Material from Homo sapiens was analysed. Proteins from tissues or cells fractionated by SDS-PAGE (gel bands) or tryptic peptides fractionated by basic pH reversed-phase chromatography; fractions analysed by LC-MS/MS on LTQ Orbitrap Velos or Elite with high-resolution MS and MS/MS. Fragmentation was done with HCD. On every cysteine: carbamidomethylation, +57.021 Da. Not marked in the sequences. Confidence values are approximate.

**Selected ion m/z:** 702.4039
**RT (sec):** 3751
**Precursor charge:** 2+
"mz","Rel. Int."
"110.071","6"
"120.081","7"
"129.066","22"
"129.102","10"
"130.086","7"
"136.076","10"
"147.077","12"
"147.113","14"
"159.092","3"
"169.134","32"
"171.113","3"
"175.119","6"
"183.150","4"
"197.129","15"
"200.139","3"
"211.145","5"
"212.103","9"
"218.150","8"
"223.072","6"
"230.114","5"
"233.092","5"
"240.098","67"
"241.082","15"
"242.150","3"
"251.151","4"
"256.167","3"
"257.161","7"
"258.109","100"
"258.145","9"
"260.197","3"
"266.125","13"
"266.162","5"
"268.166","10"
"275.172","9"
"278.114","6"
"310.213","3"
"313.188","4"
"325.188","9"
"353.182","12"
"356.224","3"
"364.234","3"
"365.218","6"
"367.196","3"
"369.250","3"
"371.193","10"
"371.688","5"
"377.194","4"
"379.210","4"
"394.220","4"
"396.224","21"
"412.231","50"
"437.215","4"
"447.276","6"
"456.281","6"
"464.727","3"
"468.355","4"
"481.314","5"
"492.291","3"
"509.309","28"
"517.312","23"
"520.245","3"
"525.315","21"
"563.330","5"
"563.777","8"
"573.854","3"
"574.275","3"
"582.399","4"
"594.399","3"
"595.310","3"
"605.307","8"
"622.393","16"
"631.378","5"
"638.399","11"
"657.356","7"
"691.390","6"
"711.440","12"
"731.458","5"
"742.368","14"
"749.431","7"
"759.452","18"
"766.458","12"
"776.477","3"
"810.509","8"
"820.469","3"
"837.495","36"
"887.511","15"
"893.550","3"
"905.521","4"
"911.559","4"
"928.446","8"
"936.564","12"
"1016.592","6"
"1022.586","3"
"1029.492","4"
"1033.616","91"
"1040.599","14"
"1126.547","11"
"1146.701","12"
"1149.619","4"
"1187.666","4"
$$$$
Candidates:
* EQLPVAQIIHQK (very strong)
Mods: none; Precursor error: -0.0 ppm; Share of listed intensity explained: 67%; Cleavages seen: 10 of 11; Neutral mass: 1402.793 Da
Explained peaks: 147.113 = y_1 | 275.172 = y_2 | 412.231 = y_3 | 525.315 = y_4 | 638.399 = y_5 | 766.458 = y_6 | 837.495 = y_7 | 936.564 = y_8 | 1033.616 = y_9 | 517.312 = y_9^2 | 1146.701 = y_10 | 573.854 = y_10^2 | 258.109 = b_2 | 371.193 = b_3 | 129.102 = y_1-H2O | 130.086 = y_1-NH3 | 257.161 = y_2-H2O | 258.145 = y_2-NH3 | 394.220 = y_3-H2O | 749.431 = y_6-NH3 | 820.469 = y_7-NH3 | 1016.592 = y_9-NH3 | 240.098 = b_2-H2O | 241.082 = b_2-NH3 | 353.182 = b_3-H2O | 230.114 = a_2 | 169.134 = int(PV-CO) | 171.113 = int(VA) | 183.150 = int(LP-CO) | 197.129 = int(PV) | 211.145 = int(LP) | 242.150 = int(QL) | 251.151 = int(IH) | 266.125 = int(HQ) | 268.166 = int(PVA) | 310.213 = int(LPV) | 313.188 = int(AQI) | 364.234 = int(IIH) | 379.210 = int(IHQ) | 396.224 = int(PVAQ) | 492.291 = int(QIIH) | 509.309 = int(PVAQI) | 622.393 = int(PVAQII) | 110.071 = immonium H